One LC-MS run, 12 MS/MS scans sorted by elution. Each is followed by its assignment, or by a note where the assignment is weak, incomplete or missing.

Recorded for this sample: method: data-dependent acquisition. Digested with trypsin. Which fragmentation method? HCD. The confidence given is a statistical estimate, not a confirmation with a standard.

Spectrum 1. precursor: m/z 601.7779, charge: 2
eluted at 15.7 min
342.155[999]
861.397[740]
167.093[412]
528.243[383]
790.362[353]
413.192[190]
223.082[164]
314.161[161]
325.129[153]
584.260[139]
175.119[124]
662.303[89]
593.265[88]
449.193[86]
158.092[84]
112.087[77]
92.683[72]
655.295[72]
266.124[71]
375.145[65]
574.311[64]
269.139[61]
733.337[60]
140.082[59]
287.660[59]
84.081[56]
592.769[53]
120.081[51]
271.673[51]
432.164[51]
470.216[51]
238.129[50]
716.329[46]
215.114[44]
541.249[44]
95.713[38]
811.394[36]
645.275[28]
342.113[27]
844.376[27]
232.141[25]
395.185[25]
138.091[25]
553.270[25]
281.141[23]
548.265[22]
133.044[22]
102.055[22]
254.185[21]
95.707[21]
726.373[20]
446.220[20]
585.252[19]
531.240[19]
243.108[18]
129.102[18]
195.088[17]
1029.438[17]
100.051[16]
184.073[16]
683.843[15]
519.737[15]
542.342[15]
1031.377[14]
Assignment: FH[+57.0215]AGANVGC[+57.0215]GR (prob. 70%)
Labelled peaks: imm R-NH3 at 112.087; imm F at 120.081; imm C(cam) at 133.044; y1-NH3 at 158.092; y1 at 175.119; y2-NH3 at 215.114; y2 at 232.141; internal GAN at 243.108; y5-NH3++ at 266.124; a2 at 314.161; b2 at 342.155; y3-NH3 at 375.145; b3-H2O at 395.185; b3 at 413.192; y4-NH3 at 432.164; y4 at 449.193; b4 at 470.216; y10-NH3++ at 519.737; y10++ at 528.243; y5-NH3 at 531.240; b5 at 541.249; y5 at 548.265; prec-H2O++ at 592.769; prec-NH3++ at 593.265; y6-NH3 at 645.275; b6 at 655.295; y6 at 662.303; y7 at 733.337; y8 at 790.362; b8 at 811.394; y9-NH3 at 844.376; y9 at 861.397

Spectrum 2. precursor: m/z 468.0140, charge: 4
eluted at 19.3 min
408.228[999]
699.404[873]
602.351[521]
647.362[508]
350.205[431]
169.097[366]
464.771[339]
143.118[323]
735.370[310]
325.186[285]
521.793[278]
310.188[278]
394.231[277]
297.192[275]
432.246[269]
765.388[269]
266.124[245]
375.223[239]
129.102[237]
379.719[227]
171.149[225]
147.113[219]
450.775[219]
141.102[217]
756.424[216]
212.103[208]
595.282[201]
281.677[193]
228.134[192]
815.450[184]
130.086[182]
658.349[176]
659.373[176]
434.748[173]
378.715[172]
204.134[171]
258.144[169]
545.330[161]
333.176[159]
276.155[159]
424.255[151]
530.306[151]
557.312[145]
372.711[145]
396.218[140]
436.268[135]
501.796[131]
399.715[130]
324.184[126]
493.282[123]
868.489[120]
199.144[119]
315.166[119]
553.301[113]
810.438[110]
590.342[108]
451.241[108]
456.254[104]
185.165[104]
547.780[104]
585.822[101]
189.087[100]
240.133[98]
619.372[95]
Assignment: HQK[+57.0215]PVPALNQPGGIVEK (prob. 60%) / [+57.0215]-HQKPVPALNQPGGIVEK (prob. 10%) / H[+57.0215]QKPVPALNQPGGIVEK (prob. 5%)
Labelled peaks (best match): y1-H2O at 129.102; y1-NH3 at 130.086; internal PA-CO at 141.102; y1 at 147.113; internal PA at 169.097; internal PGG at 212.103; internal LN at 228.134; y2-H2O at 258.144; b2 at 266.124; y2 at 276.155; b5++ at 324.184; internal PGGI at 325.186; y7++ at 350.205; b6++ at 372.711; y3 at 375.223; b7-NH3++ at 399.715; b7++ at 408.228; internal PGGIV at 424.255; b3 at 451.241; b8-NH3++ at 456.254; b8++ at 464.771; b9++ at 521.793; y5 at 545.330; internal PGGIVE at 553.301; b10++ at 585.822; y6 at 602.351; b5 at 647.362; y7 at 699.404; y8-NH3 at 810.438; b7 at 815.450

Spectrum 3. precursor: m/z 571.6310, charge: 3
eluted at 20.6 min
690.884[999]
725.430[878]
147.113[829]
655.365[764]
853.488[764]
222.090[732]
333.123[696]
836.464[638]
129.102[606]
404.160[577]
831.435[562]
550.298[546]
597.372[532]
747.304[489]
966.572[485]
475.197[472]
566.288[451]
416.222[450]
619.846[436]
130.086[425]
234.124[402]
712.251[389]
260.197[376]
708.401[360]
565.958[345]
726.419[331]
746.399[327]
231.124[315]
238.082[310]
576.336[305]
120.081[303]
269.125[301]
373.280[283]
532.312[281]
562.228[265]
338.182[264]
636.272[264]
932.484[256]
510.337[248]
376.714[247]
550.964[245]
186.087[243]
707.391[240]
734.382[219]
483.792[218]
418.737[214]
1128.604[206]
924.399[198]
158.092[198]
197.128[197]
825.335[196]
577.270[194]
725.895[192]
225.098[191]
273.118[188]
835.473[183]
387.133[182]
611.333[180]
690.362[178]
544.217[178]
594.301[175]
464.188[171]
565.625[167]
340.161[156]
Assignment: [+57.0215]-M[+15.9949]QAASGQLQQSHLLK (prob. 70%)
Labelled peaks: y1-H2O at 129.102; y1-NH3 at 130.086; y1 at 147.113; internal GQ-CO at 158.092; internal GQ at 186.087; internal SH at 225.098; y2 at 260.197; b2-CH4SO at 269.125; internal SGQ at 273.118; b2 at 333.123; internal SHL at 338.182; b3-CH4SO at 340.161; y3 at 373.280; b3-NH3 at 387.133; b3 at 404.160; y7-NH3++ at 418.737; b4 at 475.197; y8++ at 483.792; y4 at 510.337; b5-H2O at 544.217; prec-CH4SO+++ at 550.298; b5 at 562.228; prec-H2O+++ at 565.625; prec-NH3+++ at 565.958; prec-NH3+++ isotope at 566.288; y5 at 597.372; y11-NH3++ at 611.333; y11++ at 619.846; y12++ at 655.365; y13++ at 690.884; y6-NH3 at 708.401; y6 at 725.430; y14-NH3++ at 746.399; b7 at 747.304; y7-H2O at 835.473; y7-NH3 at 836.464; y7 at 853.488; y8 at 966.572

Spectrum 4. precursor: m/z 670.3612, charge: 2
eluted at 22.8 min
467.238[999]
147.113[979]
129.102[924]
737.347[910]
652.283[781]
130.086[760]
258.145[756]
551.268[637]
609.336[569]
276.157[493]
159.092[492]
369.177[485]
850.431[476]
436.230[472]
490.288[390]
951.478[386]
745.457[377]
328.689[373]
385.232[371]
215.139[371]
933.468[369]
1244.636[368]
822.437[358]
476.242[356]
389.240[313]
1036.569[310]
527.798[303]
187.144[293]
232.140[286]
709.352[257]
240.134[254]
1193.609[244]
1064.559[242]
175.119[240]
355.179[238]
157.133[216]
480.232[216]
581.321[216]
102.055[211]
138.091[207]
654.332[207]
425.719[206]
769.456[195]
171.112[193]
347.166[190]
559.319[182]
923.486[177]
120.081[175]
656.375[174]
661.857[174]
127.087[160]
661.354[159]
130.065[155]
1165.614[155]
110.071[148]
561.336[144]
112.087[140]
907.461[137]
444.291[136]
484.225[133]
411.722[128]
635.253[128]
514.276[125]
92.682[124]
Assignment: [+57.0215]-RHEAWITLEK (prob. 40%) / RH[+57.0215]EAWITLEK (prob. 25%) / RHE[+57.0215]AWITLEK (prob. 10%)
Labelled peaks (best match): imm E at 102.055; imm H at 110.071; imm R-NH3 at 112.087; y1-H2O at 129.102; y1-NH3 at 130.086; y1 at 147.113; imm W at 159.092; internal IT-CO at 187.144; internal IT at 215.139; y2-H2O at 258.145; y2 at 276.157; b5++ at 369.177; y3 at 389.240; b6++ at 425.719; b7-H2O++ at 467.238; b7++ at 476.242; b3 at 480.232; y4 at 490.288; b4 at 551.268; prec-H2O++ at 661.354; prec-H2O++ isotope at 661.857; a5 at 709.352; b5 at 737.347; a6 at 822.437; b6 at 850.431; a7 at 923.486; b7-H2O at 933.468; b7 at 951.478; a8 at 1036.569; b8 at 1064.559; a9 at 1165.614; b9 at 1193.609

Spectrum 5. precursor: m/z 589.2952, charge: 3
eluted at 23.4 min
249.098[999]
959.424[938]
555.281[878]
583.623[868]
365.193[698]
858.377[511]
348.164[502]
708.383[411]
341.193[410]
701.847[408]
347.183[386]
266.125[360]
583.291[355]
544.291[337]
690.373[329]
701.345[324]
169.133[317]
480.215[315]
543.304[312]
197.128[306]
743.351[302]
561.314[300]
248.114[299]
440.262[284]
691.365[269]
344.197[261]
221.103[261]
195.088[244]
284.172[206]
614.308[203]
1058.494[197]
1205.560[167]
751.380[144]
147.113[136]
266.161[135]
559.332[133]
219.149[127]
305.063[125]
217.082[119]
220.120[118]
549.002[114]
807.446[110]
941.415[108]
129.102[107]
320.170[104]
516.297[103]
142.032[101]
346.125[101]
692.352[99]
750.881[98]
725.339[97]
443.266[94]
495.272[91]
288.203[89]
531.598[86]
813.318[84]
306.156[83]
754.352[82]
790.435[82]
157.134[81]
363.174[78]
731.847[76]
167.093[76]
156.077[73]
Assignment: QHVPVFVSDEM[+57.0215]VGHK (prob. 30%) / QHVPVFVSDE[+57.0215]MVGHK (prob. 20%) / QHVPVFVSD[+57.0215]EMVGHK (prob. 20%)
Labelled peaks (best match): y1-H2O at 129.102; y1 at 147.113; internal GH-CO at 167.093; internal VP-CO at 169.133; internal GH at 195.088; internal VP at 197.128; b2-H2O at 248.114; b2-NH3 at 249.098; b2 at 266.125; y2-H2O at 266.161; y2 at 284.172; y5-NH3++ at 306.156; y3 at 341.193; internal PVF at 344.197; b3-H2O at 347.183; b3-NH3 at 348.164; b3 at 365.193; y4 at 440.262; internal VPVF at 443.266; y8++ at 480.215; b5-H2O at 543.304; b5-NH3 at 544.291; b5 at 561.314; prec-H2O+++ at 583.291; prec-NH3+++ at 583.623; b6-H2O at 690.373; y12++ at 701.345; y12++ isotope at 701.847; b6 at 708.383; y13++ at 750.881; y13++ isotope at 751.380; b7 at 807.446; y8-H2O at 941.415; y8 at 959.424; y9 at 1058.494; y10 at 1205.560

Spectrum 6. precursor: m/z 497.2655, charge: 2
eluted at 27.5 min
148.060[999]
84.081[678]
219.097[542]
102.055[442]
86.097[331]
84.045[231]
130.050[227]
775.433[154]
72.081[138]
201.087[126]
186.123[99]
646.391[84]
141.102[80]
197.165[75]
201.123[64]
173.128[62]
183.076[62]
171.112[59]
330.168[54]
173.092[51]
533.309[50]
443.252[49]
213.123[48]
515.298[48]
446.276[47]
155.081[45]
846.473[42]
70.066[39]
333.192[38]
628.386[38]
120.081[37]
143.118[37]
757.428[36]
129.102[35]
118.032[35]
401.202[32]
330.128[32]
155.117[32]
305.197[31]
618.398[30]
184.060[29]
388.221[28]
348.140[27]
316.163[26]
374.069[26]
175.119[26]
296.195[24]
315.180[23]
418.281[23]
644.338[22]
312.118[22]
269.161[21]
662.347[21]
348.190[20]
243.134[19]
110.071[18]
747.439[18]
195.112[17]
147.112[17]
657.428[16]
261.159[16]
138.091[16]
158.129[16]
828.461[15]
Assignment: K[+57.0215]FISIEAE (prob. 50%) / [+57.0215]-KFISIEAE (prob. 40%)
Labelled peaks (best match): imm E-H2O at 84.045; imm L/I at 86.097; imm E at 102.055; imm F at 120.081; y1-H2O at 130.050; y1 at 148.060; a1 at 158.129; internal IS-CO at 173.128; y2-H2O at 201.087; internal IS at 201.123; y2 at 219.097; internal IE at 243.134; internal FI at 261.159; a2 at 305.197; b2-H2O at 315.180; b2-NH3 at 316.163; y3-H2O at 330.128; internal SIE at 330.168; b2 at 333.192; y3 at 348.140; internal FIS at 348.190; b6++ at 388.221; internal SIEA at 401.202; a3 at 418.281; internal ISIE at 443.252; b3 at 446.276; b4-H2O at 515.298; b4 at 533.309; a5 at 618.398; b5-H2O at 628.386; b5 at 646.391; a6 at 747.439; b6-H2O at 757.428; b6 at 775.433; b7-H2O at 828.461; b7 at 846.473

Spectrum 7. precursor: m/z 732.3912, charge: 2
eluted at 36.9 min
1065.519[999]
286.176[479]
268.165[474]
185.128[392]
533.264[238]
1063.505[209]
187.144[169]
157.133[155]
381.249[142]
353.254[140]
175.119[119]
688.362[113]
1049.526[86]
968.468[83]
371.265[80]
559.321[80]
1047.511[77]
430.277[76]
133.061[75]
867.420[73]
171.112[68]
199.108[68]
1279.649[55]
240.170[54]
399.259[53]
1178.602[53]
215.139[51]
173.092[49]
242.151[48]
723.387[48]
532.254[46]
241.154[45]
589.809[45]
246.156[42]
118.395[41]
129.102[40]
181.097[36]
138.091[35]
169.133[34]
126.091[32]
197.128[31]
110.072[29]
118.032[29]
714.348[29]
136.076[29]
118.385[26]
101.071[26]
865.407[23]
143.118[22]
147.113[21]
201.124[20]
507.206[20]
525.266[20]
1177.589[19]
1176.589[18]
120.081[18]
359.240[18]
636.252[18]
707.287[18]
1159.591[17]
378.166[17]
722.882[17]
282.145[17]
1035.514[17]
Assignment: no confident match

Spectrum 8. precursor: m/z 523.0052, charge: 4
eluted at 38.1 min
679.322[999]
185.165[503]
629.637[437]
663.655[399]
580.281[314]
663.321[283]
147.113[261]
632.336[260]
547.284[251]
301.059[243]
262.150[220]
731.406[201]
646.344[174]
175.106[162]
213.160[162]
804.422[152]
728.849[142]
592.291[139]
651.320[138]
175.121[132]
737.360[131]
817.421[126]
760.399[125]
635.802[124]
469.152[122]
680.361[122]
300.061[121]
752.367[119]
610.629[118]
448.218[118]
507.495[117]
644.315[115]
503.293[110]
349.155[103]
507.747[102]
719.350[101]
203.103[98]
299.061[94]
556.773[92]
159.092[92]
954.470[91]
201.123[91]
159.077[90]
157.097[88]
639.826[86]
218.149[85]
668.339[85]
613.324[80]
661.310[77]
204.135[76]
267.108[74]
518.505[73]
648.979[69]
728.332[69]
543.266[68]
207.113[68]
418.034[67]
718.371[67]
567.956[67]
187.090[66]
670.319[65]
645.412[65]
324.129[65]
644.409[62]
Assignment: [+57.0215]-TTGEHEVSFQVHSEVFAK (prob. 15%) / TTGEH[+57.0215]EVSFQVHSEVFAK (prob. 15%) / TTGEHE[+57.0215]VSFQVHSEVFAK (prob. 5%) / TTGE[+57.0215]HEVSFQVHSEVFAK (prob. 5%)
Labelled peaks (best match): y1 at 147.113; b1 at 159.077; y2-NH3 at 201.123; y2 at 218.149; prec-H2O++++ at 518.505; y16+++ at 610.629; y11++ at 639.826; y17+++ at 644.315; y6 at 680.361; y7 at 817.421

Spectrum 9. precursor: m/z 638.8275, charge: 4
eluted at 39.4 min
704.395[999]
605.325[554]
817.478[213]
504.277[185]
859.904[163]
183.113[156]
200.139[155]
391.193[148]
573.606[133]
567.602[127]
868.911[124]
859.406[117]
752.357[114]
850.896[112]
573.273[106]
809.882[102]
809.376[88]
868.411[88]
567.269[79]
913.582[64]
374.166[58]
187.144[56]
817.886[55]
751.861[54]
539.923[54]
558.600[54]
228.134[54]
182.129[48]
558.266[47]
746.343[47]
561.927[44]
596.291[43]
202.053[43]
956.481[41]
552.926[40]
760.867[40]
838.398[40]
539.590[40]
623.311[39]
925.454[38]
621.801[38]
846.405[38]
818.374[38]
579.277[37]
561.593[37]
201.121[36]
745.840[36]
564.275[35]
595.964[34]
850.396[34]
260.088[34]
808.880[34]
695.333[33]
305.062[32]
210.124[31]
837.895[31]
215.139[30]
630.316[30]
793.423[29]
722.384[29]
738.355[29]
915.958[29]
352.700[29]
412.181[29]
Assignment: QVSDGVAH[+57.0215]IHASFNNTIVTITDR (prob. 20%) / QVSDGVAHIH[+57.0215]ASFNNTIVTITDR (prob. 20%)
Labelled peaks (best match): internal VT-H2O at 183.113; internal TI-CO at 187.144; a2 at 200.139; internal VT at 201.121; b2-H2O at 210.124; internal TI at 215.139; b2 at 228.134; internal SDG at 260.088; y6++ at 352.700; y3-NH3 at 374.166; y3 at 391.193; b4-H2O at 412.181; y4 at 504.277; b16+++ at 579.277; y5 at 605.325; b12-NH3++ at 621.801; b12++ at 630.316; b13-NH3++ at 695.333; y6 at 704.395; b14-H2O++ at 751.861; b14-NH3++ at 752.357; b14++ at 760.867; b15-H2O++ at 808.880; b15-NH3++ at 809.376; b15-NH3++ isotope at 809.882; y7 at 817.478; b15++ at 817.886; b16-H2O++ at 859.406; b16-NH3++ at 859.904; b16++ at 868.411; b16++ isotope at 868.911

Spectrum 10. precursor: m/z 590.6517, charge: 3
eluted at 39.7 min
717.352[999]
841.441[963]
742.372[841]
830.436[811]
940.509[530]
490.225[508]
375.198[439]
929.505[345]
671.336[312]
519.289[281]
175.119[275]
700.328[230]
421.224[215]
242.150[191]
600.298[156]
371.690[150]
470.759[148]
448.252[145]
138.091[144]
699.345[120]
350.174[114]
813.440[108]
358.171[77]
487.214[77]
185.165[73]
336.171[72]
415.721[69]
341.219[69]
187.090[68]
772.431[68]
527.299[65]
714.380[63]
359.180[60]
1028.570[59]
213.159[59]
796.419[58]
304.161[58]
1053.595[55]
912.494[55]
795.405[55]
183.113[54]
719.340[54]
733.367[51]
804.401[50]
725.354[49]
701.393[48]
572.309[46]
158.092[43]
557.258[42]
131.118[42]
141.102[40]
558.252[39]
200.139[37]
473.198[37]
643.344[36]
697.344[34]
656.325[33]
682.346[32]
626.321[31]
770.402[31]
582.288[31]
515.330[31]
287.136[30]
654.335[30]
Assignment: K[+57.0215]GDEIAAVVLQVDAER (prob. 30%) / [+57.0215]-KGDEIAAVVLQVDAER (prob. 15%) / KGDE[+57.0215]IAAVVLQVDAER (prob. 15%) / KGD[+57.0215]EIAAVVLQVDAER (prob. 15%)
Labelled peaks (best match): y1-NH3 at 158.092; y1 at 175.119; internal VL-CO at 185.165; internal VL at 213.159; internal LQ at 242.150; y2-NH3 at 287.136; y2 at 304.161; b6++ at 336.171; internal VLQ at 341.219; y6-H2O++ at 350.174; b3 at 358.171; y6++ at 359.180; b7++ at 371.690; y3 at 375.198; y7++ at 415.721; b8++ at 421.224; b9++ at 470.759; y4-NH3 at 473.198; b4 at 487.214; y4 at 490.225; b10++ at 527.299; b5-H2O at 582.288; b5 at 600.298; a6 at 643.344; b6 at 671.336; y6-H2O at 699.345; y6-NH3 at 700.328; a7 at 714.380; y6 at 717.352; b7 at 742.372; a8 at 813.440; y7 at 830.436; b8 at 841.441; y8 at 929.505; b9 at 940.509; y9 at 1028.570; b10 at 1053.595

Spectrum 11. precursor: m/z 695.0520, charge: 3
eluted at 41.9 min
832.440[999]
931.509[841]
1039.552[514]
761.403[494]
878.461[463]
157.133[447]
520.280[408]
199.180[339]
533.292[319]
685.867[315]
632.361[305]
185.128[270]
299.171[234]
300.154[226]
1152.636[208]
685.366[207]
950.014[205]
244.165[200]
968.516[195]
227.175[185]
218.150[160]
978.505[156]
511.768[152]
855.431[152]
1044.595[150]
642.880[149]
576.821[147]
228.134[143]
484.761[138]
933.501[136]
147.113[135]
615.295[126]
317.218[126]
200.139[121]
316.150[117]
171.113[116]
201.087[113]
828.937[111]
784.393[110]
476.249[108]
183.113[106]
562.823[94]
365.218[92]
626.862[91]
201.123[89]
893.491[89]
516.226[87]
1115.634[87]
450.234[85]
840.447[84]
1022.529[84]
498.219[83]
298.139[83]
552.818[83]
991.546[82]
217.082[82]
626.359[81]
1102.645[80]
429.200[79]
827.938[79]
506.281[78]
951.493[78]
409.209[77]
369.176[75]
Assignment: ALNLQDK[+57.0215]QAIVAEVSEVAK (prob. 45%) / ALNLQD[+57.0215]KQAIVAEVSEVAK (prob. 25%)
Labelled peaks (best match): y1 at 147.113; a2 at 157.133; internal VA at 171.113; b2 at 185.128; y2-H2O at 200.139; internal AE at 201.087; y2-NH3 at 201.123; internal SE at 217.082; y2 at 218.150; internal LN at 228.134; internal EVS-H2O at 298.139; b3 at 299.171; internal VAE at 300.154; internal EVS at 316.150; y3 at 317.218; b8-NH3++ at 476.249; b8++ at 484.761; b9-NH3++ at 511.768; b9++ at 520.280; y5 at 533.292; b10++ at 576.821; b11++ at 626.359; b11++ isotope at 626.862; y6 at 632.361; y7 at 761.403; y15-NH3++ at 827.938; y8 at 832.440; y9 at 931.509; b17++ at 933.501; y17++ at 950.014; b8-NH3 at 951.493; b8 at 968.516; b9-NH3 at 1022.529; b9 at 1039.552; y10 at 1044.595; y11 at 1115.634; b10 at 1152.636

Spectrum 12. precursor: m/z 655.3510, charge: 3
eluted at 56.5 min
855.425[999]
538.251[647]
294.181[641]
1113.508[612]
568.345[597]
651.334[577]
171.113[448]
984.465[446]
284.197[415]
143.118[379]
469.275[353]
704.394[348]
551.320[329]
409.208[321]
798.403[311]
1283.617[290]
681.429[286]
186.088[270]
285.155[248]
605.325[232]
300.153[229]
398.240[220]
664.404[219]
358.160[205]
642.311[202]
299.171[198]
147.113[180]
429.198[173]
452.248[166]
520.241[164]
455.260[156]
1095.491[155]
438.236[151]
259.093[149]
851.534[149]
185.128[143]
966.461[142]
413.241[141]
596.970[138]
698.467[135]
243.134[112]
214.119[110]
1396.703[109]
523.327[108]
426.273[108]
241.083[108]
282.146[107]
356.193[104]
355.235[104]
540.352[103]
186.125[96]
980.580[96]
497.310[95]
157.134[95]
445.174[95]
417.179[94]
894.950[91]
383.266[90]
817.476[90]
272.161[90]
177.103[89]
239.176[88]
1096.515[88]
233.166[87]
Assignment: VAIANVLK[+42.0106]EEGFIEDFK (prob. 90%)
Theoretical neutral mass: 1963.0302 Da | Matched intensity: 86%
Labelled peaks: a2 at 143.118; y1 at 147.113; internal AI-CO at 157.134; b2 at 171.113; internal AI at 185.128; internal AN at 186.088; internal NV-CO at 186.125; internal NV at 214.119; internal EE-H2O at 241.083; internal IE at 243.134; internal EE at 259.093; internal K[+42.0106]E-CO at 272.161; internal K[+42.0106]E-H2O at 282.146; b3 at 284.197; internal ANV at 285.155; y2 at 294.181; internal IAN at 299.171; internal K[+42.0106]E at 300.153; b4 at 355.235; internal IED at 358.160; internal VLK[+42.0106] at 383.266; internal IANV at 398.240; y3 at 409.208; internal LK[+42.0106]E at 413.241; b8++ at 426.273; internal K[+42.0106]EE at 429.198; b5-NH3 at 452.248; b5 at 469.275; internal NVLK[+42.0106] at 497.310; y4-H2O at 520.241; y4 at 538.251; a6 at 540.352; b6-NH3 at 551.320; b6 at 568.345; y10++ at 642.311; y5 at 651.334; b7-NH3 at 664.404; b7 at 681.429; y6 at 798.403; b8 at 851.534; y7 at 855.425; y8-H2O at 966.461; b9 at 980.580; y8 at 984.465; y9-H2O at 1095.491; y9 at 1113.508; y10 at 1283.617; y11 at 1396.703